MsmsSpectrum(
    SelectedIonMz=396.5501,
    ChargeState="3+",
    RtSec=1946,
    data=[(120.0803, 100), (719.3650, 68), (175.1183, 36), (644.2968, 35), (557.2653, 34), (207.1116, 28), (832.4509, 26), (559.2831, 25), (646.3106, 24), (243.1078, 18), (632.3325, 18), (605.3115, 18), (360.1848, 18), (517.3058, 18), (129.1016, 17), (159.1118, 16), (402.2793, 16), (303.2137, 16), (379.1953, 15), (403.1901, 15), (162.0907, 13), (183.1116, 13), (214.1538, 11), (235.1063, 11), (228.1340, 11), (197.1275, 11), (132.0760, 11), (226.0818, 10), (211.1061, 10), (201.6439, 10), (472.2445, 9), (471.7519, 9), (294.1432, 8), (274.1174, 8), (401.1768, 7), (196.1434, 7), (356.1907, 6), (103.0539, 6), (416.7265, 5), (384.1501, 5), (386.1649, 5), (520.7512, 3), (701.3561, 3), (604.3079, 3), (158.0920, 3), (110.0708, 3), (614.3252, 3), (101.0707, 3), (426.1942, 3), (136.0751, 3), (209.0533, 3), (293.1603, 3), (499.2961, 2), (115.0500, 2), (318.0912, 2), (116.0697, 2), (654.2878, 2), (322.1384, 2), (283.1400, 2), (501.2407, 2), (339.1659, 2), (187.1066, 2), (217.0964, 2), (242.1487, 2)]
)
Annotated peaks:
| m/z | ion |
|---|---|
| 719.3650 | y6 |
| 175.1183 | y1 |
| 832.4509 | y7 |
| 632.3325 | y5 |
| 360.1848 | y6^2 |
| 517.3058 | y4 |
| 402.2793 | y3 |
| 303.2137 | y2 |
| 228.1340 | b2 |
| 211.1061 | b2-NH3 |
| 201.6439 | y3^2 |
| 472.2445 | y8-NH3^2 |
| 471.7519 | y8-H2O^2 |
| 356.1907 | b3 |
| 416.7265 | y7^2 |
| 701.3561 | y6-H2O |
| 158.0920 | y1-NH3 |
| 614.3252 | y5-H2O |
| 101.0707 | immonium Q |
| 499.2961 | y4-H2O |
| 318.0912 | internal SDD |
| 339.1659 | b3-NH3 |
Sequence: LNQLSDDVKR
Confidence: very strong
Competing matches: none close
Modifications: none | Elemental formula: C49H86N16O18 | Calculated mass: 1186.6306 Da | Explained intensity: 37% | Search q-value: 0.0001 | Species: Vibrio cholerae | Order not shown by the fragments: L1-N2

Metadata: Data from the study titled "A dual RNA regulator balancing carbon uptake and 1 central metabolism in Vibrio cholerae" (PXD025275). Taxonomy: Vibrio cholerae O1 biovar El Tor str. N16961. Sample details: material: cell lysate immunoprecipitate; genotype: wild type with SPA-tagged vcdP over-expression plasmid; treatment: anti-FLAG pull-down; medium: LB; time: mid-log phase. Digestion protease: trypsin. Precursors were fragmented using HCD; instrument: Q Exactive Plus.